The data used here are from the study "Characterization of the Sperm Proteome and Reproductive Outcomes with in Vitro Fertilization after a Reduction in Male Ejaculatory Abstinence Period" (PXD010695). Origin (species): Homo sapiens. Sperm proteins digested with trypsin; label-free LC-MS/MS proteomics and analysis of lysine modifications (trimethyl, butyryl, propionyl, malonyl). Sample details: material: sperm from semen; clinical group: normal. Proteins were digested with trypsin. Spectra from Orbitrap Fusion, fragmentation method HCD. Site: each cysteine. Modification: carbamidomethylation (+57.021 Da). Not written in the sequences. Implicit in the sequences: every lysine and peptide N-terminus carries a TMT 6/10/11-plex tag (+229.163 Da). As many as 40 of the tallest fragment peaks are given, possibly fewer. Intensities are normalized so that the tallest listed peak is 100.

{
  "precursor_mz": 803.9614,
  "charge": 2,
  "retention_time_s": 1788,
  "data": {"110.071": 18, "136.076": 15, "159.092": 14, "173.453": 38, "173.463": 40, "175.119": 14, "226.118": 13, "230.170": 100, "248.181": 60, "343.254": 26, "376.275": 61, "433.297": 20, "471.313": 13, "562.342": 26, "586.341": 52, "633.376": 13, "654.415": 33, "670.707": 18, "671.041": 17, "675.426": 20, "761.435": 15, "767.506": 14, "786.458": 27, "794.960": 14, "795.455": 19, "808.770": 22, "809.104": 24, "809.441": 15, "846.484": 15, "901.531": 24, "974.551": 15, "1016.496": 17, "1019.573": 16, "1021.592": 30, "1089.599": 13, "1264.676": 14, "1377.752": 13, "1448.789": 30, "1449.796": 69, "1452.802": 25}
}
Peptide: LQDLFQQEK
Estimated probability: 0.99
Competing matches: -
Modifications: only the fixed ones | Elemental formula: C67[13C]8H121N15[15N]2O21 | Calculated mass: 1605.9132 Da | Error: -3.1 ppm | Explained intensity: 37% | Bonds covered: 6 of 8 | Species: Homo sapiens | Neutral mass: 1605.908 Da
Assigned peaks:
- 230.17: tag ion
- 376.28: y1
- 586.34: b3
- 1021.59: y6
- 343.25: b1
- 795.46: p-NH3++
- 846.48: b5
- 974.55: b6
- 761.44: y4
- 1264.68: y8
- 794.96: p-H2O++
- 633.38: y3
- 471.31: b2